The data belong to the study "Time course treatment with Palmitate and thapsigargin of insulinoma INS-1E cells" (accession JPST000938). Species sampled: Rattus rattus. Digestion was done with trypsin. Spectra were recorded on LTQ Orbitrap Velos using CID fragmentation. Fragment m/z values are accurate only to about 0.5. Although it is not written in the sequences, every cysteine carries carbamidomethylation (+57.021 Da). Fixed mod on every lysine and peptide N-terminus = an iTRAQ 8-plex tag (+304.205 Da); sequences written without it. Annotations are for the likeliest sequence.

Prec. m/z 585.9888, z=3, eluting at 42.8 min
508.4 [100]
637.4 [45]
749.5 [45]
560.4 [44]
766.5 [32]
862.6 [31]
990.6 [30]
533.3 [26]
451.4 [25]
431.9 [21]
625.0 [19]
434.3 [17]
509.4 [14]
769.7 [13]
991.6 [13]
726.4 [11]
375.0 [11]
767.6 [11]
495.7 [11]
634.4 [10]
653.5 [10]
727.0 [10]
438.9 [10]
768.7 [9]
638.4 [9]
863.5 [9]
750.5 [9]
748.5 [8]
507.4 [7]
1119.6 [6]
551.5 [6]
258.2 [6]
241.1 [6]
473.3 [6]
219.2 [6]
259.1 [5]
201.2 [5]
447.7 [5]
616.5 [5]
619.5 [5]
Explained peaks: 451.4 is y1 | 508.4 is y2 | 637.4 is y3 | 766.5 is y4 | 447.7 is y5²⁺ | 434.3 is b1 | 533.3 is b2 | 634.4 is b3 | 749.5 is b4 | 862.6 is b5 | 431.9 is b5²⁺ | 990.6 is b6 | 1119.6 is b7 | 560.4 is b7²⁺ | 625.0 is b8²⁺ | 619.5 is y3-H2O | 748.5 is y4-H2O | 438.9 is y5-H2O²⁺ | 551.5 is b7-H2O²⁺ | 509.4 is y2 13C | 638.4 is y3 13C | 750.5 is b4 13C | 767.6 is y4 13C | 863.5 is b5 13C | 991.6 is b6 13C
Best match: EVTDLQEEGK
Estimated probability: 99%
Other contenders: none found
Mods: only the fixed ones
Theoretical neutral mass: 1754.9512 Da
Precursor mass error: -3.8 ppm
Cleavages seen: 9 of 9
Precursor neutral mass: 1754.945 Da